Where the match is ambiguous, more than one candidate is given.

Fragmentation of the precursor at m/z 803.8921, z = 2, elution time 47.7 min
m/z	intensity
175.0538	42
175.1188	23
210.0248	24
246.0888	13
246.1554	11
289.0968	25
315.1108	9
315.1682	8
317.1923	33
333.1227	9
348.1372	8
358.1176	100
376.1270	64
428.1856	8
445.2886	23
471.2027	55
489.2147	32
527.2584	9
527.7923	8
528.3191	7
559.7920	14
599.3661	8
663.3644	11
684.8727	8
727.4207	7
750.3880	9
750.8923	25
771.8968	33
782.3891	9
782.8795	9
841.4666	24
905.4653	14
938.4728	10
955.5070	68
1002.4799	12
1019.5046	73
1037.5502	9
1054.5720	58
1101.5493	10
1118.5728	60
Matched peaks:
175.0538 → b1
175.1188 → y1
246.1554 → y2
289.0968 → b2
315.1682 → NSL internal
317.1923 → y3
348.1372 → a3
358.1176 → b3-18
376.1270 → b3
445.2886 → y4
471.2027 → b4-18
489.2147 → b4
527.7923 → y10-64^2+
559.7920 → y10^2+
599.3661 → y6-64
663.3644 → y6
727.4207 → y7-64
771.8968 → parent-64^2+
841.4666 → y8-64
905.4653 → y8
955.5070 → y9-64
1002.4799 → y9-17
1019.5046 → y9
1054.5720 → y10-64
1101.5493 → y10-17
1118.5728 → y10
Best match: [Carbamyl]-MNSLVNNQAM[Oxidation]KAAR (prob. 0.90)
Mods: carbamylation on the N-terminus and oxidation on M10
Calculated monoisotopic mass: 1605.7715 Da
Precursor mass error: -1.2 ppm
Cleavages seen: 11 of 13
Measured neutral mass: 1605.770 Da
Residues the ladder does not order: N7-Q8, A9-M10

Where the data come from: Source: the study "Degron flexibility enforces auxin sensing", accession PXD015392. The sample under study is from Arabidopsis thaliana. In vitro ubiquitylation reactions stopped with urea, reduced and alkylated (or not), trypsin digested, desalted; C18 nano-LC 120 min gradient on Q Exactive Plus, Top10 DDA HCD; GG/LRGG remnant search. For digestion, trypsin was used. Tandem mass spectra were obtained on Q Exactive Plus.